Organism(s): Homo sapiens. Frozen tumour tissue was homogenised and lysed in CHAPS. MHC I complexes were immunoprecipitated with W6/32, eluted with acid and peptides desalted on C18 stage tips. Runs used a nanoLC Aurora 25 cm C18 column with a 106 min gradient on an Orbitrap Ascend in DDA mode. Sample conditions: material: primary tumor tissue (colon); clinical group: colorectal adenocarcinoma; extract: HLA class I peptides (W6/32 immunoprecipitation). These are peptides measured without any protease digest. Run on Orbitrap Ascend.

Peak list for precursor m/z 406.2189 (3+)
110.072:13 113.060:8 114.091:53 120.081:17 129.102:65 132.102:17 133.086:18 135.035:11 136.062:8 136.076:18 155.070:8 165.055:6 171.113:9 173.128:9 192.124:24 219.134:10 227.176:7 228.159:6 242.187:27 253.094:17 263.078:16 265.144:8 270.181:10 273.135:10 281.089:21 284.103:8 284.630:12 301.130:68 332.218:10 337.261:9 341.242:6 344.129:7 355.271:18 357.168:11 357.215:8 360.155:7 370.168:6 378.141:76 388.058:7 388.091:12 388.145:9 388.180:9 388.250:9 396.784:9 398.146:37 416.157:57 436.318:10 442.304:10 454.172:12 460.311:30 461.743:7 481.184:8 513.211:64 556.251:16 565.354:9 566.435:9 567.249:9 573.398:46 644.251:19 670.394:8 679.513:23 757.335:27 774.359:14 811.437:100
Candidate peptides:
- YHDPMLKLSI - 99%
PTMs: none
Intensity explained: 44%
Observed mass: 1215.635 Da
Residues the ladder does not order: Y1-H2
Fragment annotation:
110.072 13 immonium H
113.060 8 none
114.091 53 y1-H2O
120.081 17 none
129.102 65 none
132.102 17 y1
133.086 18 none
135.035 11 none
136.062 8 none
136.076 18 immonium Y
155.070 8 none
165.055 6 none
171.113 9 none
173.128 9 none
192.124 24 none
219.134 10 y2
227.176 7 none
228.159 6 none
242.187 27 none
253.094 17 none
263.078 16 none
265.144 8 none
270.181 10 none
273.135 10 a2
281.089 21 none
284.103 8 none
284.630 12 none
301.130 68 b2
332.218 10 y3
337.261 9 none
341.242 6 none
344.129 7 internal DPM
355.271 18 internal LKL
357.168 11 none
357.215 8 none
360.155 7 none
370.168 6 b6-H2O++
378.141 76 none
388.058 7 none
388.091 12 none
388.145 9 none
388.180 9 none
388.250 9 none
396.784 9 none
398.146 37 b3-H2O
416.157 57 b3
436.318 10 none
442.304 10 y4-H2O
454.172 12 none
460.311 30 y4
461.743 7 none
481.184 8 internal HDPM
513.211 64 b4
556.251 16 none
565.354 9 none
566.435 9 none
567.249 9 none
573.398 46 y5
644.251 19 b5
670.394 8 internal PMLKLS
679.513 23 none
757.335 27 b6
774.359 14 none
811.437 100 none